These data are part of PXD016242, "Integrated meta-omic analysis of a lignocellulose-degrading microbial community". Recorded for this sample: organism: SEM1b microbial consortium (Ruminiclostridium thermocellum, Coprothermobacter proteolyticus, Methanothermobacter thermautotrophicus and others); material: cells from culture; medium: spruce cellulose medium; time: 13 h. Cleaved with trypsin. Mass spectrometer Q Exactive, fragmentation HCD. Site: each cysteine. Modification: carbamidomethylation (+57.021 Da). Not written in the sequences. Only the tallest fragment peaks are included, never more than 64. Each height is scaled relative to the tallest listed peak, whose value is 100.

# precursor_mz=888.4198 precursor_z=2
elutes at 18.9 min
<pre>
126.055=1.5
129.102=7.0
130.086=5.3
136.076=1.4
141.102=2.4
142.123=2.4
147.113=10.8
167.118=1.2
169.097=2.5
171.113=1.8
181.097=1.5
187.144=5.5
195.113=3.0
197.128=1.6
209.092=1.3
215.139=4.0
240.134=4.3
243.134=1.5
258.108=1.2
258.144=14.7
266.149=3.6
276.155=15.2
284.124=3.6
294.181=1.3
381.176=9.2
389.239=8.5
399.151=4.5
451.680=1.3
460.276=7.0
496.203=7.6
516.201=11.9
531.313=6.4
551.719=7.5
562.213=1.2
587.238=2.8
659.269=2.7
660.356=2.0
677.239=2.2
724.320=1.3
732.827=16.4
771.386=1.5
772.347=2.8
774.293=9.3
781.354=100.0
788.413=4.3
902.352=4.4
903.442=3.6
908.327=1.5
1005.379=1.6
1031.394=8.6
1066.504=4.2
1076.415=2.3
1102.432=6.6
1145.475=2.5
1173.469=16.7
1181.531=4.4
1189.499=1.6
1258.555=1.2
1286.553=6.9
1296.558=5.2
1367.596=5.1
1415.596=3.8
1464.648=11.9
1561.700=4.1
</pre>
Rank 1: LTPPADDYDQEAAIEK, high, 99%
Formula: C77H118N18O30
Matched intensity: 74%
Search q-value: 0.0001
Protein: Large ribosomal subunit protein uL3 (rpl3, O26110)
Location: 113-128
Species: Methanothermobacter thermautotrophicus
Neutral mass: 1774.825 Da
Residues whose order the peaks leave open: L1-T2
Marked peaks: 147.11: y1 +K, 276.16: y2 +E, 389.24: y3 +I, 460.28: y4 +A, 531.31: y5 +A, 660.36: y6 +E, 788.41: y7 +Q, 903.44: y8 +D, 1066.50: y9 +Y, 1181.53: y10 +D, 1296.56: y11 +D, 1367.60: y12 +A, 1464.65: y13 +P, 732.83: y13++, 1561.70: y14 +P, 781.35: y14++, 215.14: b2 +LT, 129.10: y1-H2O, 130.09: y1-NH3, 258.14: y2-H2O, 771.39: y7-NH3, 724.32: y13-NH3++, 772.35: y14-H2O++, 197.13: b2-H2O, 294.18: b3-H2O, 187.14: a2, 141.10: internal PA-CO, 167.12: internal PP-CO, 169.10: internal PA, 195.11: internal PP, 243.13: internal IE, 258.11: internal QE, 266.15: internal PPA, 284.12: internal PAD, 381.18: internal PPAD, 399.15: internal PADD, 496.20: internal PPADD, 562.21: internal PADDY, 659.27: internal PPADDY, 677.24: internal PADDYD, 136.08: imm. Y